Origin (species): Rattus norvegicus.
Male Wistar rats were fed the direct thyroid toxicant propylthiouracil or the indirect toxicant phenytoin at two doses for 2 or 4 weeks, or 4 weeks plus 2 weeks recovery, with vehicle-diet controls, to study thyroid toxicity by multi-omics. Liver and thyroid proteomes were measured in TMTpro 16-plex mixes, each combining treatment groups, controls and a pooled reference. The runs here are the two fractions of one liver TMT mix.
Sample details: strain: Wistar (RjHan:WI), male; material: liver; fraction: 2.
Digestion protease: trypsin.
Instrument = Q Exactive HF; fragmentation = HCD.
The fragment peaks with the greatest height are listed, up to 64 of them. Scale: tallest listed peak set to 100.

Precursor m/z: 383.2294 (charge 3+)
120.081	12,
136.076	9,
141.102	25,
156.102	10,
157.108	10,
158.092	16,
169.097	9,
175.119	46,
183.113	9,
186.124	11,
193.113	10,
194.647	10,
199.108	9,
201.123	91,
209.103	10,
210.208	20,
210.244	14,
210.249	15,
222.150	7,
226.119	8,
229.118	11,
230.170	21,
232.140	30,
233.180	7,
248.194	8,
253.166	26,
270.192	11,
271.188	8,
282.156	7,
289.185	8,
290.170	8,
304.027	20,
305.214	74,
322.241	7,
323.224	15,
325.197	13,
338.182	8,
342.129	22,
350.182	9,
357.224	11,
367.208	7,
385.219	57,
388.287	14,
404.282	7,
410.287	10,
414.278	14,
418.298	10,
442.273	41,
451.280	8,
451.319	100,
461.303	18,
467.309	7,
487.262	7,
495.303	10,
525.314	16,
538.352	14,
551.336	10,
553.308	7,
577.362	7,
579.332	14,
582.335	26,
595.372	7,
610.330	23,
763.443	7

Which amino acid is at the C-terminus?
Lysine [K].

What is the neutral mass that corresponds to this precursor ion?
Applying (m/z − 1.00728) × 3 yields 1146.666 Da.

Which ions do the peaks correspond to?
y1 = 451.32, y2 = 538.35, y3 = 595.37, b2 = 229.12, b3 = 385.22, b3^2 = 193.11, b5 = 553.31, b6 = 610.33, y3-H2O = 577.36, y3-H2O^2 = 289.19, y4-NH3^2 = 325.20, y6-H2O^2 = 451.28, b3-H2O = 367.21, a2 = 201.12, a3 = 357.22, a5 = 525.31, a6 = 582.34, internal PAG = 226.12, intact tag = 305.21

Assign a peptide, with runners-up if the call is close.
DLRPAGSK[TMTpro]
Reliability: 95%

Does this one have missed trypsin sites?
Missed sites: 0.

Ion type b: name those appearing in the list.
b2, b3, b5 and b6.

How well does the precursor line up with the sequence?
-1.6 ppm, based on a calculated m/z of 383.2300.

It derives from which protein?
Very-long-chain enoyl-CoA reductase (Tecr, Q64232), residues 217 to 224.